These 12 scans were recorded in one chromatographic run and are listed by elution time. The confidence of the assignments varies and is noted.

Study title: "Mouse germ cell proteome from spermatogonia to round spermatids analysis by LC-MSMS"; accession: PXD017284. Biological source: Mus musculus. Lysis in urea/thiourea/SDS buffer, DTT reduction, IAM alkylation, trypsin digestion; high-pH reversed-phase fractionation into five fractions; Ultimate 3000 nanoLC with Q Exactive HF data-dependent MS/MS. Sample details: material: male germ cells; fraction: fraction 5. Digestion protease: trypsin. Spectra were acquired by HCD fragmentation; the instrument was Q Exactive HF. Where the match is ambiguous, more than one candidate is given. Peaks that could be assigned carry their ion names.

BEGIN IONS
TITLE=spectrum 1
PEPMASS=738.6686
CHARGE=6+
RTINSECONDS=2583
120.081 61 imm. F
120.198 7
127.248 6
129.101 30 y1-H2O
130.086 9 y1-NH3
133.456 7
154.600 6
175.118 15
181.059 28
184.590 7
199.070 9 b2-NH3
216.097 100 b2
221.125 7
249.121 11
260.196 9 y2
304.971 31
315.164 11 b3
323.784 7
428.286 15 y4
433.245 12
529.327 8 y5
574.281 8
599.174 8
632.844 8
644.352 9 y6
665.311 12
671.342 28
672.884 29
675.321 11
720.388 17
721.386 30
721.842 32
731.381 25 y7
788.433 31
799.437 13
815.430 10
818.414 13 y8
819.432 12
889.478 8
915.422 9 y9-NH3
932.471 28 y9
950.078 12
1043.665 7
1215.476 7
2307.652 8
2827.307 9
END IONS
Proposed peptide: SQVEDAEDREDTVSEEKPESHNHGQNLFQSANSSDTPALK picked at isotope +1
Certainty: 0.60
Could also be: other 0.40

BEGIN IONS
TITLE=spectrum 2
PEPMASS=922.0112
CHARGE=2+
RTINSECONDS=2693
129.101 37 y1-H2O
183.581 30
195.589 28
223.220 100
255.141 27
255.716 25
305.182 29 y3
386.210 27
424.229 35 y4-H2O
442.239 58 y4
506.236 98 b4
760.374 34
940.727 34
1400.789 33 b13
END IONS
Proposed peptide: RFSDKDGLLIVGVHSAK picked at isotope +1
Certainty: 0.60
Could also be: other 0.40

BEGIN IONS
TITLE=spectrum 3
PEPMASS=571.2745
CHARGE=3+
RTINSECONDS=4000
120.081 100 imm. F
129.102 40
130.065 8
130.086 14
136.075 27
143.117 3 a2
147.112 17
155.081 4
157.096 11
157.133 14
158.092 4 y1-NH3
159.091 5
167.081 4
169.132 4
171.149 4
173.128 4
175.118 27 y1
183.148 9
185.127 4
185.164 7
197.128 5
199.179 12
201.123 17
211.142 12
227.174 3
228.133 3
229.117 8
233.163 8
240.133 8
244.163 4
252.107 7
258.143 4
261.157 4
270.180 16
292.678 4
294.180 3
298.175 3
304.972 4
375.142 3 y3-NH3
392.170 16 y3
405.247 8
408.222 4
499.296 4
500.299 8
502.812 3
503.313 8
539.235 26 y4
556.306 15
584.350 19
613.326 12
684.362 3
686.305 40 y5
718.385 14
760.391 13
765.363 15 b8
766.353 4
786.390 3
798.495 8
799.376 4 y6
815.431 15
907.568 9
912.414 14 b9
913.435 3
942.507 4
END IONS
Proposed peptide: VAHGQTGNFLFFGC(cam)R picked at isotope +1
Certainty: 0.90
Mods: carbamidomethylation on C14; Theoretical neutral mass: 1709.8096 Da; Share of listed intensity explained: 35%; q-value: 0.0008

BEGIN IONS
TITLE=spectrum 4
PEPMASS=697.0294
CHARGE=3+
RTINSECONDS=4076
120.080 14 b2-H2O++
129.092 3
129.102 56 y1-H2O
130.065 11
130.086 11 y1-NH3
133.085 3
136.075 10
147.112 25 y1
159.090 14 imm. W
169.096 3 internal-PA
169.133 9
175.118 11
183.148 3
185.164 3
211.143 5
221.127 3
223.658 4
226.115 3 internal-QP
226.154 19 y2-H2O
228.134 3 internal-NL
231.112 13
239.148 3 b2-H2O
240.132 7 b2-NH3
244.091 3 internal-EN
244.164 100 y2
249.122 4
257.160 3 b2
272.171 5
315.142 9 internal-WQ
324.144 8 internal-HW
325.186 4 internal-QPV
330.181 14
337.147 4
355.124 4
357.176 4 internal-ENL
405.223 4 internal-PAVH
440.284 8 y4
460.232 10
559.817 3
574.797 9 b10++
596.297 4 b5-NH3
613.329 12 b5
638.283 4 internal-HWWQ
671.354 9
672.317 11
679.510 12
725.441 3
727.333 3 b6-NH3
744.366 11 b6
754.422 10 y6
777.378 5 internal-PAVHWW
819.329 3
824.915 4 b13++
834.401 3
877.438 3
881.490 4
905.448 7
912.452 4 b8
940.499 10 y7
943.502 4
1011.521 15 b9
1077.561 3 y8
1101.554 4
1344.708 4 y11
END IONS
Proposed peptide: KQENLMPAVHWWQPVPK picked at isotope +1
Certainty: 0.99
Mods: none; Theoretical neutral mass: 2087.0775 Da; Share of listed intensity explained: 68%; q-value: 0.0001

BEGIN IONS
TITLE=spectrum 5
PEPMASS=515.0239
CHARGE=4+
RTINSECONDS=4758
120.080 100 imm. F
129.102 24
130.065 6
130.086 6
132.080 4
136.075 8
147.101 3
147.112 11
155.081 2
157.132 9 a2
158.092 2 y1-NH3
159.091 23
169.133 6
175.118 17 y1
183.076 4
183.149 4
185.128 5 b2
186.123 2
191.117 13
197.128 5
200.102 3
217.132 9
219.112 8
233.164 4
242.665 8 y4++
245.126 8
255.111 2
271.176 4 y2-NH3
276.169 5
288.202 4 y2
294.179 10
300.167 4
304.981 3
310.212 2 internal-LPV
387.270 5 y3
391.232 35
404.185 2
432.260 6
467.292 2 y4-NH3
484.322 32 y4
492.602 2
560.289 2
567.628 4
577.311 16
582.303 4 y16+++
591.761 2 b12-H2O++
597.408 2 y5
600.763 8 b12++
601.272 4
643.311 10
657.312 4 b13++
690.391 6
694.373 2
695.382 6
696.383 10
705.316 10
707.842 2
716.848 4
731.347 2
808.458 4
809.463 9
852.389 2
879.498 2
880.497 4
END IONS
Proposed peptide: IAQPGDHVSVTGIFLPVLR + a calcium ion in place of two protons (+37.947 Da) (site open)
Certainty: 0.90

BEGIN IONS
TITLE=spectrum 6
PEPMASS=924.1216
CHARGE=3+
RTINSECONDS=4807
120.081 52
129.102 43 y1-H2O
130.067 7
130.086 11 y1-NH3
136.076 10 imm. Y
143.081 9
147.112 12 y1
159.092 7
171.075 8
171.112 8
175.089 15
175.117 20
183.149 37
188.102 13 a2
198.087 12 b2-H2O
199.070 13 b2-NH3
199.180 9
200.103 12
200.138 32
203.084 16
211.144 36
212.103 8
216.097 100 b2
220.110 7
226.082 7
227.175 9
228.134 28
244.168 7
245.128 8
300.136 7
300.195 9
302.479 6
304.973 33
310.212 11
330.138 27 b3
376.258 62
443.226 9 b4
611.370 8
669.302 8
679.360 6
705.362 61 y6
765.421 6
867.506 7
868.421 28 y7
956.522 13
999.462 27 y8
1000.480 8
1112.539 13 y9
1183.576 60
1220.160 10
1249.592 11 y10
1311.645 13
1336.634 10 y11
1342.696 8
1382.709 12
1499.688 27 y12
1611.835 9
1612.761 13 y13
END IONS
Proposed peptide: NTNLNETASLVLYSHLMYPSC(cam)TLK picked at isotope +1
Certainty: 0.99
Mods: carbamidomethylation on C21; Theoretical neutral mass: 2768.3513 Da; Share of listed intensity explained: 41%; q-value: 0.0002

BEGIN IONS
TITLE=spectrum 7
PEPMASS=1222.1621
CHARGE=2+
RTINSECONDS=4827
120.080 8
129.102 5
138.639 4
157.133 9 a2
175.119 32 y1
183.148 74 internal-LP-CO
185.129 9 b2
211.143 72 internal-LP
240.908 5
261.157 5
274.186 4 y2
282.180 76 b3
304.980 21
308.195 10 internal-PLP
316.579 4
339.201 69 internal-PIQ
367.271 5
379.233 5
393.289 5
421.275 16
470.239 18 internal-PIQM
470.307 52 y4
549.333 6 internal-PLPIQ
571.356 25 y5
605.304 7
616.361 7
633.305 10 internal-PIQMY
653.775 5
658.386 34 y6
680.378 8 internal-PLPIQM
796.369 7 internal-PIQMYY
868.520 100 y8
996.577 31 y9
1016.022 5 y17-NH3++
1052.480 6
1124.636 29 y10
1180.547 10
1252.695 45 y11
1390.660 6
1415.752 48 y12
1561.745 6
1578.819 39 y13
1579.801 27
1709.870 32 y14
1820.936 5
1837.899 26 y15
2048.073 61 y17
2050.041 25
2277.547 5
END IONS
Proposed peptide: ALPLPIQMYYQQQPISTPVVR picked at isotope +1
Certainty: 0.99
Mods: none; Theoretical neutral mass: 2441.3141 Da; Share of listed intensity explained: 83%; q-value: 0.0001

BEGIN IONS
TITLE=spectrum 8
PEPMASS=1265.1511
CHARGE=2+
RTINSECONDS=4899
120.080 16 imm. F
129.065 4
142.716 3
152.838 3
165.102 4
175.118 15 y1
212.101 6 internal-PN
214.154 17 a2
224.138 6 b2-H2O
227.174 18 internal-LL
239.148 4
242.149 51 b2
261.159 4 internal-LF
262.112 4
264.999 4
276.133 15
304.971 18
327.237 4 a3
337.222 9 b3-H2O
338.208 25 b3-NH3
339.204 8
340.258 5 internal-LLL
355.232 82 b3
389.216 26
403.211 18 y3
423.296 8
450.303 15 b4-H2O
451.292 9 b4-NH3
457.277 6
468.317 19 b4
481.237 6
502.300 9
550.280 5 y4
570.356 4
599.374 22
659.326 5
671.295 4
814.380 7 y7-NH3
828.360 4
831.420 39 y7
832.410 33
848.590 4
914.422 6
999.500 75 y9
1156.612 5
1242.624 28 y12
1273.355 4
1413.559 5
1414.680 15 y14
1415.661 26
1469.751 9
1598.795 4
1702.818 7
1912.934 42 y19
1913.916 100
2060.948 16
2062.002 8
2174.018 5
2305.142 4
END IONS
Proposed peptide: QLLLFPNSTVGDSGVPAPPSFPMR picked at isotope +2
Certainty: 0.85
Could also be: other 0.15
Mods: none; Theoretical neutral mass: 2526.2941 Da; Share of listed intensity explained: 57%; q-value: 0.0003

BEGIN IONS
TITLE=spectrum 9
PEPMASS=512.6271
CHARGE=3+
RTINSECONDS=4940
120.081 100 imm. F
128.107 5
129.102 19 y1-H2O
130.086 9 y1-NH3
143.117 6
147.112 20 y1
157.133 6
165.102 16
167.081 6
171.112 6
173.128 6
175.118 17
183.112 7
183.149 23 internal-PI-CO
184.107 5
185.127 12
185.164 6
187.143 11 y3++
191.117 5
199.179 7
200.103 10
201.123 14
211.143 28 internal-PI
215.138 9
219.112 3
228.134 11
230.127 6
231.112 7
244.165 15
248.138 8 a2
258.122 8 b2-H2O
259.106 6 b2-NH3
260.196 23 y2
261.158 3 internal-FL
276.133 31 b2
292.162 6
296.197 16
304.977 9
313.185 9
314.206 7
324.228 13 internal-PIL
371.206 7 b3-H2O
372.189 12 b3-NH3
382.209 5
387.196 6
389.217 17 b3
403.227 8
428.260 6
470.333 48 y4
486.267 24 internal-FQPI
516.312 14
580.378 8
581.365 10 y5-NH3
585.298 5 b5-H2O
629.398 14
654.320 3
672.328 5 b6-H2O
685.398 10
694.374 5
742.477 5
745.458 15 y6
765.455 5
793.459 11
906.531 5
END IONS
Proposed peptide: QFLVDSVFQPILK picked at isotope +2
Certainty: 0.99
Mods: none; Theoretical neutral mass: 1532.8603 Da; Share of listed intensity explained: 57%; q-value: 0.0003

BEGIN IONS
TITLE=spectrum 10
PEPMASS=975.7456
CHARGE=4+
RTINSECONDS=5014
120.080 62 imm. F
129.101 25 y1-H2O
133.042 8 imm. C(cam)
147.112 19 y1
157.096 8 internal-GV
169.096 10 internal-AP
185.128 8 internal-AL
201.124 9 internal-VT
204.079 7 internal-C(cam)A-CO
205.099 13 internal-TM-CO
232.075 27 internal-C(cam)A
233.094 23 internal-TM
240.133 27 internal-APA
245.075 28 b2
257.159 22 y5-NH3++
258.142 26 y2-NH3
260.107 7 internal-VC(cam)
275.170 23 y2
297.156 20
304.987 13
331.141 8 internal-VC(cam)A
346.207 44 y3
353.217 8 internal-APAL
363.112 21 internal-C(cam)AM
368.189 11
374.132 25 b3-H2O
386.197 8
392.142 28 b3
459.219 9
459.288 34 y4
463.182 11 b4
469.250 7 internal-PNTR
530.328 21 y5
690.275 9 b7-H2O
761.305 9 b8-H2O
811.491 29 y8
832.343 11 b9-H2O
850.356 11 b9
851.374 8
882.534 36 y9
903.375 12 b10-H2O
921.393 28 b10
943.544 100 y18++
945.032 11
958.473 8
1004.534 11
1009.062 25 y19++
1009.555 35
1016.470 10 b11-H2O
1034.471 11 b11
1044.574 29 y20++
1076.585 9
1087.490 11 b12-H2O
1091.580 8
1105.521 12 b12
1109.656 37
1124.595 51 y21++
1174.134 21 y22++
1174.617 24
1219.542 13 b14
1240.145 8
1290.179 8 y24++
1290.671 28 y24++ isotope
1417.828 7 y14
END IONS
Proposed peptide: EDFASGTAAALAGGVTMVC(cam)AMPNTRPPIIDAPALALAQK picked at isotope +3
Certainty: 0.99
Mods: carbamidomethylation on C19; Theoretical neutral mass: 3895.9635 Da; Share of listed intensity explained: 83%; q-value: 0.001

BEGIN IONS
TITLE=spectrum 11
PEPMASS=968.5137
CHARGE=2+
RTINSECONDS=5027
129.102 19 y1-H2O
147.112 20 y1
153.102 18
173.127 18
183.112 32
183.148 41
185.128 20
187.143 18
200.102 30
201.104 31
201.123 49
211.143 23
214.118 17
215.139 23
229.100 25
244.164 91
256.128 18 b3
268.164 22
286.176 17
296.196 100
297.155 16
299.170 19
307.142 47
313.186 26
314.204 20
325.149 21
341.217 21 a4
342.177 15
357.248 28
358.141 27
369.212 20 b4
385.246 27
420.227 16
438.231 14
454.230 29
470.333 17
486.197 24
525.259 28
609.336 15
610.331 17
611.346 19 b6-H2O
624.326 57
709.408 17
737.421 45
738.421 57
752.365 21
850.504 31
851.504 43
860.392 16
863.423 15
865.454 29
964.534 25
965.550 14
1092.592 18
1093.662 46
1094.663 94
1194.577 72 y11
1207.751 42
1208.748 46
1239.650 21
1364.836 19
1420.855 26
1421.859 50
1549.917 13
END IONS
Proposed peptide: TPGIIFIPGYLSNMN(deam)GIK
Certainty: 0.20
Could also be: TPGIIFIPGYLSN(deam)MNGIK 0.10; other 0.70

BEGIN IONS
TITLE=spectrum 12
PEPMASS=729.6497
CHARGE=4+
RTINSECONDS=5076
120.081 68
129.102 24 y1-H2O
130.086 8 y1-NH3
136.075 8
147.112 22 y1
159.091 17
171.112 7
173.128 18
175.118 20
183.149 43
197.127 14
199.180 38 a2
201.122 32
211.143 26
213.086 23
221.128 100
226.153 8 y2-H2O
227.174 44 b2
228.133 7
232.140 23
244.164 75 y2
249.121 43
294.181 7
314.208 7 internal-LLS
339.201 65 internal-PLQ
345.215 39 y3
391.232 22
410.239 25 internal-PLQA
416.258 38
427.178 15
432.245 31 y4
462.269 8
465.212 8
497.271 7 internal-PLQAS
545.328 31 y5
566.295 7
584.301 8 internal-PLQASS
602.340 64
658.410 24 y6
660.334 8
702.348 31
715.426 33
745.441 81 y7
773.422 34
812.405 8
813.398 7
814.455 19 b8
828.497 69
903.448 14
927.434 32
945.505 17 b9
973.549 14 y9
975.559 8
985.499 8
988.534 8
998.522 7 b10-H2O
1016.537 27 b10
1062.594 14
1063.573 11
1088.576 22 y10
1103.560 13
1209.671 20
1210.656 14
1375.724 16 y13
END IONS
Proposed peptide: ILLSQTTGMAIPLQASSLDDISLLSTPK picked at isotope +2
Certainty: 0.99
Mods: none; Theoretical neutral mass: 2912.5780 Da; Share of listed intensity explained: 41%; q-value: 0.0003